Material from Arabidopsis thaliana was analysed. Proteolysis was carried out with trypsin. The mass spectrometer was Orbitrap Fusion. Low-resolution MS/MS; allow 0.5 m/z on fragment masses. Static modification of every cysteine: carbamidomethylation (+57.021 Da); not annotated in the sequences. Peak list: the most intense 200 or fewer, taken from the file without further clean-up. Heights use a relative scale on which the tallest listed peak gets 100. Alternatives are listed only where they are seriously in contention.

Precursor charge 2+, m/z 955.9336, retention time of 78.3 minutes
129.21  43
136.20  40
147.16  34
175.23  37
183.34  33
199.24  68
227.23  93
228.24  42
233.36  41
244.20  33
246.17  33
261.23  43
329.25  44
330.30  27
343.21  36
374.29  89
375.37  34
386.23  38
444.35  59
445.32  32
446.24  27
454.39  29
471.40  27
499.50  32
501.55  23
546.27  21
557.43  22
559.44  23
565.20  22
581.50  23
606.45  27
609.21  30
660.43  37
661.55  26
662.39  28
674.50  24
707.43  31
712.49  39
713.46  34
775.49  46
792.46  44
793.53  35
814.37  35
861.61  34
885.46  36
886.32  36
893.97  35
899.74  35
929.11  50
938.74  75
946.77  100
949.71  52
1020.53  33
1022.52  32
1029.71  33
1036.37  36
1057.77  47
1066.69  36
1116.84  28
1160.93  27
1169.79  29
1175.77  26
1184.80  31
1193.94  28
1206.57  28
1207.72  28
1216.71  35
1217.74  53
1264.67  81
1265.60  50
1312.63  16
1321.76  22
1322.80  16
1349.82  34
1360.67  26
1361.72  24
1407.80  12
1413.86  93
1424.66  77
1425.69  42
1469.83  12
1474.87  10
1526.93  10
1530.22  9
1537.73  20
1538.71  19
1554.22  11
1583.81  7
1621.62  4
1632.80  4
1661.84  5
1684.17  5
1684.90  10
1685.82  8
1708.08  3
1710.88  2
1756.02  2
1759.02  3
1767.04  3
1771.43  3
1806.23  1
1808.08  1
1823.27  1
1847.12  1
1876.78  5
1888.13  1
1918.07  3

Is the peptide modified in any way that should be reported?
Yes, record oxidation on M9.

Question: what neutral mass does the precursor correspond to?
Evaluating 2 × (m/z − 1.00728) gives 1909.853 Da.

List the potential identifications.
ILFLCGDYM[+15.9949]EDYEVK 99%

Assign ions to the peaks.
129.21 [y1-H2O+], 136.20 [imm. Y], 147.16 [y1+], 199.24 [a2+], 227.23 [b2+], 246.17 [y2+], 374.29 [b3+], 899.74 [y14++], 946.77 [precursor-H2O++], 1207.72 [y9+], 1264.67 [y10+], 1265.60 [y10+ isotope], 1424.66 [y11+], 1425.69 [y11+ isotope], 1537.73 [y12+], 1538.71 [y12+ isotope], 1684.90 [y13+], 1685.82 [y13+ isotope]

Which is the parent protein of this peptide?
Protein DJ-1 homolog D (DJ1D, Q9M8R4), residues 200 to 214 (shared; other genes: 2).

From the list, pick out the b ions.
b2 and b3.

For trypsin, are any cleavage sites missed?
No.

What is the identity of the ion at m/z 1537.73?
m/z 1537.73 represents y12+, namely the last 12 residues (LCGDYMEDYEVK), charge 1+.